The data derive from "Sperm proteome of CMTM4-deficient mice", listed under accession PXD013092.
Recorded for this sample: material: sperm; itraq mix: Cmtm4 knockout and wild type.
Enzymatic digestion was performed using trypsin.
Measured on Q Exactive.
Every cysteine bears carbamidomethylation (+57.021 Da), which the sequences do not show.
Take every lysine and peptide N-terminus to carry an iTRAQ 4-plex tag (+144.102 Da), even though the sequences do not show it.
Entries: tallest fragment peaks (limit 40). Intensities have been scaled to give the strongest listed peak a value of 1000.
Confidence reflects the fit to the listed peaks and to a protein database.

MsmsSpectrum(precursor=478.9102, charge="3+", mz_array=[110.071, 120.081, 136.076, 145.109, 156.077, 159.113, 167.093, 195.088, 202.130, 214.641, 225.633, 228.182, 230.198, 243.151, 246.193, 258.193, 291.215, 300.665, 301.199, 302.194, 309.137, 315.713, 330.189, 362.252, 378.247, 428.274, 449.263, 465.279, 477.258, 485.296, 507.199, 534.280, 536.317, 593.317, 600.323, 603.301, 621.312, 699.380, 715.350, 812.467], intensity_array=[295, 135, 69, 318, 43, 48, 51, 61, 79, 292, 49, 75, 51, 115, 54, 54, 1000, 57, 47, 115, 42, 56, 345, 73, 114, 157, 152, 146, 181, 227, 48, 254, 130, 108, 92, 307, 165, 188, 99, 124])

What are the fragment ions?
110.071 = Imm-H | 120.081 = Imm-F | 145.109 = cleaved tag | 167.093 = internal-GH-CO | 195.088 = internal-GH | 202.130 = b1 | 214.641 = y2 2+ | 243.151 = y3 2+ | 291.215 = y1 | 300.665 = y4 2+ | 302.194 = a2 | 330.189 = b2 | 428.274 = y2 | 449.263 = a3 | 477.258 = b3 | 485.296 = y3 | 534.280 = b4 | 593.317 = a5 | 600.323 = y4 | 603.301 = b5-H2O | 621.312 = b5 | 715.350 = y5

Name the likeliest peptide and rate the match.
1. GQFGSVDDGHK: 0.99

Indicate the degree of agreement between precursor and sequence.
That is an error of -3.8 ppm, since the calculated m/z is 478.9120.